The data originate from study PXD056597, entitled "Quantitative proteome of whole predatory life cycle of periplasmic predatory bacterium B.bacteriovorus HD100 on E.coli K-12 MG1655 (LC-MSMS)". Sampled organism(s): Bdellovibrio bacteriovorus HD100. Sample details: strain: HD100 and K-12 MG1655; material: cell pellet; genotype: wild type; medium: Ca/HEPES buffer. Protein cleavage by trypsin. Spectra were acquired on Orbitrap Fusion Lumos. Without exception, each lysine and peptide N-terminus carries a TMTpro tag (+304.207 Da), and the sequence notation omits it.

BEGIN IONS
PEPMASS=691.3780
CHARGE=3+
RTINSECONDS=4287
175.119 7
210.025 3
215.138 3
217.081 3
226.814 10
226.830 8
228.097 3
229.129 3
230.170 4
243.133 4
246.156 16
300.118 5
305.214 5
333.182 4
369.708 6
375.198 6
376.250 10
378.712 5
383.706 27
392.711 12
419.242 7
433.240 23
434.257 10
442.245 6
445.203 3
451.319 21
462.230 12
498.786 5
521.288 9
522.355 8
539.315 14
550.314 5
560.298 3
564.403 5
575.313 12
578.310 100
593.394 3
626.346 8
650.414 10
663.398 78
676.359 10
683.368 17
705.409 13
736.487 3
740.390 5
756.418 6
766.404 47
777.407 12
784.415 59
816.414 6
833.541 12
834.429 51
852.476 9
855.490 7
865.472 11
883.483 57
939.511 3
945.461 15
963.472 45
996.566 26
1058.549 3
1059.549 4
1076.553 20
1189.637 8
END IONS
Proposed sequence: AYSGTVLIEGTTLSEAR
Confidence: 99%
Modifications: only the fixed ones
Formula: C84[13C]7H151N21[15N]2O31
Mass error: -0.0 ppm
Intensity explained: 54%
Backbone bonds with an ion: 16 of 16
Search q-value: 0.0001
Protein's organism: Bdellovibrio bacteriovorus
Order not shown by the fragments: none
Annotated peaks: y1 (175.119), int TL (215.138), int SE (217.081), y2-NH3 (229.129), int IE (243.133), y2 (246.156), intact tag (305.214), y3 (375.198), b1 (376.250), y4-NH3 (445.203), y4 (462.230), b2 (539.315), y5 (575.313), b3 (626.346), y6 (676.359), b4 (683.368), a5 (756.418), b5-H2O (766.404), y7 (777.407), b5 (784.415), y8-H2O (816.414), y8 (834.429), a6 (855.490), b6-H2O (865.472), b6 (883.483), y9-H2O (945.461), y9 (963.472), b7 (996.566), y10-H2O (1058.549), y10 (1076.553), y11 (1189.637)
Apparently also in the isolation window: VATEFSETAPATLK/3 at m/z 691.73, with y1 (451.319), y2 (564.403), b4 (705.409), y4 (736.487), y5 (833.541), b5 (852.476), b6 (939.511)